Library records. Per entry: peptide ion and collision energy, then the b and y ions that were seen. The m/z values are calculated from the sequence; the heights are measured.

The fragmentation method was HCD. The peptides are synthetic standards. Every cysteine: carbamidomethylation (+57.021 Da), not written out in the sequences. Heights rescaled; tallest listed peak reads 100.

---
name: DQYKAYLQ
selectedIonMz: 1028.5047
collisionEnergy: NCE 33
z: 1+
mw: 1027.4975
x: [147.076, 244.093, 260.160, 407.156, 535.251, 606.288, 622.356, 769.352, 785.419, 882.436]
ab: [6.0, 100.0, 5.0, 29.0, 9.0, 55.0, 13.0, 21.0, 4.0, 8.0]
label: ["y1", "b2", "y2", "b3", "b4", "b5", "y5", "b6", "y6", "b7"]

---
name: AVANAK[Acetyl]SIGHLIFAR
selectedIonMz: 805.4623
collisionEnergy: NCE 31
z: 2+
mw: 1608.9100
x: [171.113, 175.119, 242.150, 246.156, 356.193, 393.224, 399.229, 427.230, 506.309, 592.351, 597.336, 619.393, 627.870, 684.367, 684.891, 720.410, 756.452, 769.944, 797.452, 813.473, 926.557, 991.532, 1013.589, 1104.616, 1183.695, 1217.700, 1254.732, 1368.775, 1439.812]
ab: [25.0, 12.0, 34.0, 10.0, 18.0, 28.0, 3.0, 24.0, 20.0, 16.0, 3.0, 16.0, 16.0, 2.0, 16.0, 48.0, 19.0, 3.0, 3.0, 73.0, 32.0, 7.0, 100.0, 10.0, 50.0, 9.0, 25.0, 14.0, 14.0]
label: ["b2", "y1", "b3", "y2", "b4", "y3", "b8²⁺", "b5", "y4", "y10²⁺", "b6", "y5", "y11²⁺", "b7", "y12²⁺", "y13²⁺", "y6", "y14²⁺", "b8", "y7", "y8", "b10", "y9", "b11", "y10", "b12", "y11", "y12", "y13"]

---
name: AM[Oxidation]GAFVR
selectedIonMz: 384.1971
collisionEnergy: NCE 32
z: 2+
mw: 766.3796
x: [175.119, 219.080, 274.187, 276.101, 421.256, 492.293, 549.314]
ab: [52.0, 4.0, 13.0, 5.0, 22.0, 16.0, 100.0]
label: ["y1", "b2", "y2", "b3", "y3", "y4", "y5"]

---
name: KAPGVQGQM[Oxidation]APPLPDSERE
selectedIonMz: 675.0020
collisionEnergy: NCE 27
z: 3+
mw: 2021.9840
x: [200.139, 366.662, 383.714, 453.282, 457.232, 471.730, 492.750, 520.256, 541.277, 555.775, 581.341, 589.803, 635.263, 646.345, 732.316, 766.421, 845.400, 912.433, 913.456, 942.453, 984.493, 1039.505, 1110.543]
ab: [4.0, 9.0, 4.0, 3.0, 18.0, 2.0, 12.0, 100.0, 8.0, 1.0, 2.0, 3.0, 2.0, 3.0, 32.0, 5.0, 3.0, 4.0, 3.0, 20.0, 20.0, 26.0, 2.0]
label: ["b2", "y6²⁺", "b8²⁺", "b5", "b9²⁺", "y8²⁺", "b10²⁺", "y9²⁺", "b11²⁺", "y10²⁺", "b6", "b12²⁺", "y5", "b13²⁺", "y6", "b8", "y7", "y17²⁺", "b9", "y8", "b10", "y9", "y10"]

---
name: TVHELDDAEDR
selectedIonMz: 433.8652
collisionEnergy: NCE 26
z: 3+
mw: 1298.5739
x: [175.119, 201.123, 245.616, 290.146, 290.658, 303.130, 338.182, 348.172, 405.685, 419.188, 441.204, 467.225, 490.226, 550.236, 580.309, 599.770, 605.253, 695.336, 720.279, 810.363, 833.364, 881.400, 962.406]
ab: [19.0, 4.0, 9.0, 51.0, 2.0, 4.0, 12.0, 16.0, 17.0, 100.0, 2.0, 19.0, 45.0, 9.0, 13.0, 3.0, 36.0, 17.0, 12.0, 34.0, 1.0, 6.0, 2.0]
label: ["y1", "b2", "y4²⁺", "y2", "b5²⁺", "y5²⁺", "b3", "b6²⁺", "b7²⁺", "y3", "b8²⁺", "b4", "y4", "y9²⁺", "b5", "y10²⁺", "y5", "b6", "y6", "b7", "y7", "b8", "y8"]

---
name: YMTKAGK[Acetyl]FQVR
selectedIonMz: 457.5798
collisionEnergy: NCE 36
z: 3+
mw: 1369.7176
x: [175.119, 274.187, 295.111, 402.246, 488.290, 538.814, 549.314, 719.420, 776.441, 847.478, 975.573]
ab: [19.0, 8.0, 2.0, 8.0, 12.0, 3.0, 17.0, 7.0, 51.0, 100.0, 10.0]
label: ["y1", "y2", "b2", "y3", "y8²⁺", "y9²⁺", "y4", "y5", "y6", "y7", "y8"]